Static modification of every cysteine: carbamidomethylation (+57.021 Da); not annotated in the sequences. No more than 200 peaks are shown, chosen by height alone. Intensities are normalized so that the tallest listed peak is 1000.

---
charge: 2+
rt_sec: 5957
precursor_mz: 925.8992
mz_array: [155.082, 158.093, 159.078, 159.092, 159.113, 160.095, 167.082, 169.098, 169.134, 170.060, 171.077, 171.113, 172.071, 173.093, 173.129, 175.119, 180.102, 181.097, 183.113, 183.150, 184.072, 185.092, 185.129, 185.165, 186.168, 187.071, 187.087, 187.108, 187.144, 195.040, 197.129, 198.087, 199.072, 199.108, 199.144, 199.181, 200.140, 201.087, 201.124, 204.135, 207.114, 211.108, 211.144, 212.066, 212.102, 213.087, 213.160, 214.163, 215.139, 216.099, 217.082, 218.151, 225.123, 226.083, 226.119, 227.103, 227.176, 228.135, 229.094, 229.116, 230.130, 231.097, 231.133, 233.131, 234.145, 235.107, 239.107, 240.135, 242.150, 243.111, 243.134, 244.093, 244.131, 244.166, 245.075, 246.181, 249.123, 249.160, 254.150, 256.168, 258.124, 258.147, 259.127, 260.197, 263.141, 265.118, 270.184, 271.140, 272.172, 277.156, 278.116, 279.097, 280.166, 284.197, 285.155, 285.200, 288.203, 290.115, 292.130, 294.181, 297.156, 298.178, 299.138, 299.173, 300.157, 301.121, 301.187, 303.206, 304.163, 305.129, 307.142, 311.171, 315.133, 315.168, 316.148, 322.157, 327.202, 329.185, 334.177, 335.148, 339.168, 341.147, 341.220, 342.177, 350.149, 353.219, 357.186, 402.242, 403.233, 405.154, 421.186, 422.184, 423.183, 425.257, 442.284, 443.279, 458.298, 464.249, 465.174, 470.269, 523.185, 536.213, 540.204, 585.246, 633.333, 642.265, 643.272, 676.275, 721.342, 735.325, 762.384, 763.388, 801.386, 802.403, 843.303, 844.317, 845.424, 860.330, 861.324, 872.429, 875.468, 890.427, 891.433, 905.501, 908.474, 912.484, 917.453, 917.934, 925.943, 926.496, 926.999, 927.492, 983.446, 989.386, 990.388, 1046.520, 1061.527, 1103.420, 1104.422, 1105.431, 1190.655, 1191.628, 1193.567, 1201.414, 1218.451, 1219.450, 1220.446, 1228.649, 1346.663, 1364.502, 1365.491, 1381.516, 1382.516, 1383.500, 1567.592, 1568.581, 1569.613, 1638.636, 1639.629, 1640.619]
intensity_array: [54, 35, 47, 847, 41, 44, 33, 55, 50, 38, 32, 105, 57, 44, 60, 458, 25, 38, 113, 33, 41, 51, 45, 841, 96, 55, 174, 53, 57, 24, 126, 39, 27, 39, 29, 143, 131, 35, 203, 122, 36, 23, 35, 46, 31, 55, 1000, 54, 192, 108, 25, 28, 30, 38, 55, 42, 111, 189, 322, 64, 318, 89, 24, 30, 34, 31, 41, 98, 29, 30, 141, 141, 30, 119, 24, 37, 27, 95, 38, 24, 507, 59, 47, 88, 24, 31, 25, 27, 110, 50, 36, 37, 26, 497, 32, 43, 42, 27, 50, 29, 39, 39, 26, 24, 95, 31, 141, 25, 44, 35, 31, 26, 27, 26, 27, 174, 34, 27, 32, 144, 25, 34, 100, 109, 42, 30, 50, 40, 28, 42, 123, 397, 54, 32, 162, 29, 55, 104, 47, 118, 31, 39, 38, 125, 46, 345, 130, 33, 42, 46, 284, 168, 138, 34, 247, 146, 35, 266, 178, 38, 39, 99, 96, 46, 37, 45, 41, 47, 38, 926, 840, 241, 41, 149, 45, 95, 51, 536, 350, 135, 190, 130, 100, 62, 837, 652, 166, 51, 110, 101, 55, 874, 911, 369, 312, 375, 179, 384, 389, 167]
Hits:
* LVAWYDNEW(diox)GYSCR [90%]
Modifications: dioxidation on W9
Monoisotopic mass: 1849.7730 Da
Precursor mass error: +5.9 ppm
Intensity explained: 54%
Backbone bonds with an ion: 12 of 13
Residues the ladder does not order: L1-V2
Peaks accounted for: 175.119 = y1 | 335.148 = y2 | 422.184 = y3 | 585.246 = y4 | 642.265 = y5 | 860.330 = y6 | 989.386 = y7 | 1103.420 = y8 | 1218.451 = y9 | 1381.516 = y10 | 1567.592 = y11 | 1638.636 = y12 | 213.160 = b2 | 284.197 = b3 | 470.269 = b4 | 633.333 = b5 | 158.093 = y1-17 | 405.154 = y3-17 | 843.303 = y6-17 | 1201.414 = y9-17 | 1364.502 = y10-17 | 185.165 = a2 | 442.284 = a4 | 171.113 = internal-VA | 216.099 = internal-NE-28 | 226.083 = internal-NE-18 | 230.130 = internal-AW-28 | 244.093 = internal-NE | 258.124 = internal-AW | 279.097 = internal-YD | 322.157 = internal-WY-28 | 350.149 = internal-WY | 421.186 = internal-AWY | 465.174 = internal-WYD | 536.213 = internal-AWYD | 159.092 = immonium W | 160.095 = immonium W+i | 186.168 = a2+i | 214.163 = b2+i | 231.133 = internal-AW-28+i | 259.127 = internal-AW+i | 285.200 = b3+i | 423.183 = y3+i | 643.272 = y5+i | 990.388 = y7+i | 1104.422 = y8+i | 1105.431 = y8+2i | 1219.450 = y9+i | 1220.446 = y9+2i | 1382.516 = y10+i | 1639.629 = y12+i | 1640.619 = y12+2i

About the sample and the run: Peptides were generated by digestion with trypsin. The instrument was Q Exactive.